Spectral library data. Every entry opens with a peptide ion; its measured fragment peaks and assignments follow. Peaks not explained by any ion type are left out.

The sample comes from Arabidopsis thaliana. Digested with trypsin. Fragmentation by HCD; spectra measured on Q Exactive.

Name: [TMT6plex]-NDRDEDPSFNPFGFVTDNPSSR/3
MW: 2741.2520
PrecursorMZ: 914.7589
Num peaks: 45
175.119 40 y1
245.127 38 y2-NH3
302.149 40 int. PFG
365.687 73 b4++
429.210 40 y4-NH3
430.209 77 b5++
459.239 59 b2
478.717 35 b6-H2O++
487.722 999 b6++
516.205 28 int. DRDE
543.253 40 y5-NH3
560.278 353 y5
579.764 82 b8++
644.297 28 b9-H2O++
653.299 83 b9++
662.321 53 y12++
675.306 67 y6
701.810 69 b10-NH3++
710.321 399 b10++
713.343 24 b4-NH3
730.370 22 b4
758.847 97 b11++
776.354 191 y7
823.870 32 b12-NH3++
832.382 54 b12++
859.409 22 b5
860.893 92 b13++
875.421 150 y8
909.090 61 precursor-NH3+++
934.428 54 b14++
956.429 24 b6-H2O
957.411 95 b6-NH3
974.438 328 b6
1022.492 82 y9
1079.511 300 y10
1092.003 27 b17++
1092.502 43 b17++ iso1
1141.495 26 b8-NH3
1158.515 29 b8
1226.579 99 y11
1277.599 27 a9
1305.600 39 b9
1323.633 190 y12
1419.635 71 b10
1437.667 25 y13
Est. probability: 0.99